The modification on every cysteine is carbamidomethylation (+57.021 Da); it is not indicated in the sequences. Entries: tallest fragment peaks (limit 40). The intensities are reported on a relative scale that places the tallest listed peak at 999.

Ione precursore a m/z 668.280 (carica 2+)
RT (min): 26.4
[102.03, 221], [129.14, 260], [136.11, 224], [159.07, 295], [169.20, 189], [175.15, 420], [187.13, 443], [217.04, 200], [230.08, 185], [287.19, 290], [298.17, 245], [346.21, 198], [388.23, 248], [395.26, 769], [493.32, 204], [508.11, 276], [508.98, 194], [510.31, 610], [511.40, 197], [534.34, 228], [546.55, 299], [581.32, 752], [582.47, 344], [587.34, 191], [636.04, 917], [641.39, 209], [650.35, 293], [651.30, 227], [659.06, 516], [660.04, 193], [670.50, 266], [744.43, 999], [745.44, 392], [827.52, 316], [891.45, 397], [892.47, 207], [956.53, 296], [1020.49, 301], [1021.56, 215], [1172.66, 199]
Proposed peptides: {"VSEEM(+15.99)YADGYR": "99%"}
Modifications: oxidation on M5; Chemical formula: C56H82N14O22S; Theoretical neutral mass: 1334.5449 Da; Protein match: Methyltransferase, putative (TGME49_310070, A0A125YVY6); Position in protein: 55-65; Organism: Toxoplasma gondii; Observed mass: 1334.545 Da
Peak annotations:
[102.03, 221] <none>, [129.14, 260] <none>, [136.11, 224] <immonium Y>, [159.07, 295] <a2>, [169.20, 189] <b2-H2O>, [175.15, 420] <y1>, [187.13, 443] <b2>, [217.04, 200] <none>, [230.08, 185] <none>, [287.19, 290] <none>, [298.17, 245] <b3-H2O>, [346.21, 198] <none>, [388.23, 248] <none>, [395.26, 769] <y3>, [493.32, 204] <y4-NH3>, [508.11, 276] <none>, [508.98, 194] <none>, [510.31, 610] <y4>, [511.40, 197] <y4 iso1>, [534.34, 228] <none>, [546.55, 299] <none>, [581.32, 752] <y5>, [582.47, 344] <y5 iso1>, [587.34, 191] <none>, [636.04, 917] <none>, [641.39, 209] <none>, [650.35, 293] <none>, [651.30, 227] <none>, [659.06, 516] <precursor-H2O^2>, [660.04, 193] <none>, [670.50, 266] <none>, [744.43, 999] <y6>, [745.44, 392] <y6 iso1>, [827.52, 316] <none>, [891.45, 397] <y7>, [892.47, 207] <y7 iso1>, [956.53, 296] <none>, [1020.49, 301] <y8>, [1021.56, 215] <y8 iso1>, [1172.66, 199] <none>

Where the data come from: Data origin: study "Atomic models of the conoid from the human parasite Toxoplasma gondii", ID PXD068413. Taxonomy: Toxoplasma gondii. Digested with trypsin. The instrument was Orbitrap Eclipse. Fragment m/z values are accurate only to about 0.5.